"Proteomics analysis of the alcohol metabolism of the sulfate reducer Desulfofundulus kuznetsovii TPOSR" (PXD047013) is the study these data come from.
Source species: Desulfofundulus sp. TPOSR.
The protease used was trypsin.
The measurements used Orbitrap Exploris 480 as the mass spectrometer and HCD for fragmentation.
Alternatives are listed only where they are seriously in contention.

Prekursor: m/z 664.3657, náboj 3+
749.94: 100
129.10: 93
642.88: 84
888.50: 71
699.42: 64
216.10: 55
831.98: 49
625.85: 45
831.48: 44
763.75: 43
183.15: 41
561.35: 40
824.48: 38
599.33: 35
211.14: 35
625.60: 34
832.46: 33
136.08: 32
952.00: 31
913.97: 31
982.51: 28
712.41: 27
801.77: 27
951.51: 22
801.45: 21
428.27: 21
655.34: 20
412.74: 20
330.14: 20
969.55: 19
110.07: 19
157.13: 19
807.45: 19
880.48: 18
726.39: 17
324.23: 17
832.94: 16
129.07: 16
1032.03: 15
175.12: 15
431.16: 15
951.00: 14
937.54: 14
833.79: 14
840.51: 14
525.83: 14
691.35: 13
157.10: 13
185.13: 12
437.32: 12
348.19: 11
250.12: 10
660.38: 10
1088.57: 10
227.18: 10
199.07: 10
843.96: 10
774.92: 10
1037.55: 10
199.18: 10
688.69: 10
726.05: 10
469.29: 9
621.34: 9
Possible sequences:
- TNNYTLYALLPLADRPR - 99%
Molecular formula: C90H143N25O26
Bonds covered: 11 of 16
Precursor neutral mass: 1990.075 Da
Fragment ions: 175.12: y1, 428.27: y3, 824.48: y7, 412.74: y7++, 469.29: y8++, 525.83: y9++, 561.35: y10++, 642.88: y11++, 699.42: y12++, 749.94: y13++, 831.48: y14++, 888.50: y15++, 216.10: b2, 330.14: b3, 807.45: y7-NH3, 199.07: b2-NH3, 157.13: internal AL-CO, 183.15: internal LP-CO, 185.13: internal AL, 199.18: internal LL-CO, 211.14: internal LP, 227.18: internal LL, 324.23: internal LLP, 348.19: internal LYA, 437.32: internal LLPL, 136.08: Y immonium, 831.98: y14++ 13C
Probable co-eluting peptide: GVPLILVHYDTYTTIEKISHLSR/4 at m/z 664.62, with 157.10: b2, 599.33: y5, 712.41: y6, 840.51: y7, 969.55: y8